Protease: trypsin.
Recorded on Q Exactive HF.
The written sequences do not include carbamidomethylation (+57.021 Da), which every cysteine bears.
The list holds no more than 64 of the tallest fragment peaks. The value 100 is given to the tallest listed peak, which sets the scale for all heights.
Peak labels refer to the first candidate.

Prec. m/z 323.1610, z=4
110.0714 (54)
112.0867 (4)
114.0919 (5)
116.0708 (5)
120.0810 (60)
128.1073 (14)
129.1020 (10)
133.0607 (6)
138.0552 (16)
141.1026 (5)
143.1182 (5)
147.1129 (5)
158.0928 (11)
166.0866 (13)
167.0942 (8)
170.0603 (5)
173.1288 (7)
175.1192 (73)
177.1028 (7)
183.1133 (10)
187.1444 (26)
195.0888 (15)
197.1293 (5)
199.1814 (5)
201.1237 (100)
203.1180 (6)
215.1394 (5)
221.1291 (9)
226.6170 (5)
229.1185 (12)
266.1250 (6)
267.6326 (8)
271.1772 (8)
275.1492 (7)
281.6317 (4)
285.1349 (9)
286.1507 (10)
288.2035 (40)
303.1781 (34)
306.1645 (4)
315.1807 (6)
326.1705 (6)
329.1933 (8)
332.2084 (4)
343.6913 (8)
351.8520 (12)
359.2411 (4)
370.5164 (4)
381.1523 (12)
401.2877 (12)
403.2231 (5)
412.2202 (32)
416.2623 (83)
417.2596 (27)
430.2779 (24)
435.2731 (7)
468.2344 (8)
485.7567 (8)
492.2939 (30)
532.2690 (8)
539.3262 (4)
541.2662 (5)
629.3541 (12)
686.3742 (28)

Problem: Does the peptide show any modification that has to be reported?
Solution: Yes, list oxidation on M2.

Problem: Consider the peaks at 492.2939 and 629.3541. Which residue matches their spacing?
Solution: The spacing of 137.0602 matches histidine (H), whose residue mass is 137.0589.

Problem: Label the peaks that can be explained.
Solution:
175.1192	y1 +R
288.2035	y2 +L
435.2731	y3 +F
492.2939	y4 +G
629.3541	y5 +H
315.1807	y5²⁺
686.3742	y6 +G
343.6913	y6²⁺
412.2202	y7²⁺ +H
275.1492	y7³⁺
485.7567	y8²⁺ +F
158.0928	y1-NH3
271.1772	y2-NH3
417.2596	y3-H2O
110.0714	H immonium
112.0867	R-NH3 immonium
120.0810	F immonium

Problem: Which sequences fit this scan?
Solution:
#1 AM(ox)TFHGHGFLR: 99%